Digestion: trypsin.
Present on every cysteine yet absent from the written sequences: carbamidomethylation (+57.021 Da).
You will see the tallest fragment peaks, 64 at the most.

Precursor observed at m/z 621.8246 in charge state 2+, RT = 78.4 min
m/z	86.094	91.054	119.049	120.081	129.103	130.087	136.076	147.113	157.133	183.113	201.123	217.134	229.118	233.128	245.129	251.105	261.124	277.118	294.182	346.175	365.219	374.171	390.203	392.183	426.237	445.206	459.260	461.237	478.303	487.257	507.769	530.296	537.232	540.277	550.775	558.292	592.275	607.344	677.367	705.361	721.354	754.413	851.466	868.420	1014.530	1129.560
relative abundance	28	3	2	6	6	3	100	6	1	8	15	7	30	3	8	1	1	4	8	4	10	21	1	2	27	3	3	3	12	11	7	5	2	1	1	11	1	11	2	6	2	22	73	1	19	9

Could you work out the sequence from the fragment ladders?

The precursor has m/z 621.8246 and charge 2+, which gives a neutral mass of 1241.635 Da.

The y series goes from the C-terminus, and its starting value is water plus a proton (19.018):
y1 147.113: +128.095 = K
y2 294.182: +147.069 = F
y3 365.219: +71.037 = A
y4 478.303: +113.084 = L/I
y5 607.344: +129.041 = E
y6 754.413: +147.069 = F
y7 851.466: +97.053 = P
y8 1014.530: +163.064 = Y
y9 1129.560: +115.030 = D
From the last y ion to the whole peptide (MH+): 113.08 = L/I

Stepping through the b ions from the N-terminus, beginning from a proton (1.007):
b2 229.118: +228.111 = perhaps D + L/I, or E + V, or M + P (order unknown)
b3 392.183: +163.065 = Y

The matched sequence, LDYPFEIAFK, has a theoretical mass of 1241.633 Da. Note that the steps do not separate L from I.

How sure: high, 99%
Explained peaks: 120.08 imm. F, 129.10 y(1)-H2O, 130.09 y(1)-NH3, 136.08 imm. Y, 147.11 y(1), 201.12 a(2), 217.13 internal PF-CO, 229.12 b(2), 233.13 internal YP-CO, 245.13 internal PF, 261.12 internal YP, 277.12 internal FE, 294.18 y(2), 365.22 y(3), 374.17 b(3)-H2O, 390.20 internal FEI, 392.18 b(3), 426.24 y(7)(2+), 461.24 internal FEIA, 478.30 y(4), 487.26 internal PFEI, 507.77 y(8)(2+), 537.23 internal YPFE, 558.29 internal PFEIA, 607.34 y(5), 705.36 internal PFEIAF, 754.41 y(6), 851.47 y(7), 1014.53 y(8), 1129.56 y(9)